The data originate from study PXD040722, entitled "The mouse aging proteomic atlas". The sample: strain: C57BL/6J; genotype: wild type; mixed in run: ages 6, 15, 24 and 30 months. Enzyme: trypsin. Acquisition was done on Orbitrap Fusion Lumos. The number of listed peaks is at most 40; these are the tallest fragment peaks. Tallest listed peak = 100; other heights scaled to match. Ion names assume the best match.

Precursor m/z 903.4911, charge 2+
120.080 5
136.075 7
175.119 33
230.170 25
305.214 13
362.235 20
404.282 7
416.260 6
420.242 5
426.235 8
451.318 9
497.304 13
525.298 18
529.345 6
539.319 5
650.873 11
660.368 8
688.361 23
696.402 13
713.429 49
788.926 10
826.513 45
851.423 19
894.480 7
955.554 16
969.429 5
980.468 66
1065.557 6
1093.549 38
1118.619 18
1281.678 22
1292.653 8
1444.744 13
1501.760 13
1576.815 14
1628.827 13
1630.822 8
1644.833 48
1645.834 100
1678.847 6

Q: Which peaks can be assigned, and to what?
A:
y(1) +R: 175.119
y(4) +GAI: 416.260
y(5) +I: 529.345
y(7) +PS: 713.429
y(8) +I: 826.513
y(9) +E: 955.554
y(10) +Y: 1118.619
y(11) +Y: 1281.678
y(12) +Y: 1444.744
b(1) +[TMTpro]-G: 362.235
b(2) +Y: 525.298
b(3) +Y: 688.361
b(4) +Y: 851.423
b(5) +E: 980.468
b(6) +I: 1093.549
y(7)-17: 696.402
a(2): 497.304
a(3): 660.368
a(6): 1065.557
p-18^2: 894.480
int. PSIGA: 426.235
int. PSIGAI: 539.319
immonium Y: 136.075
intact tag: 305.214

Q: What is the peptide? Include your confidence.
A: [TMTpro]-GYYYEIPSIGAIR (0.99)

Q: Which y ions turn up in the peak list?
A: y1, y4, y5, y7, y8, y9, y10, y11 and y12.

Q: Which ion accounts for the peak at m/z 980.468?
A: m/z 980.468 is b(5): the first 5 residues (GYYYE), charge 1+.

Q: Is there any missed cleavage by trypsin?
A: The peptide contains none.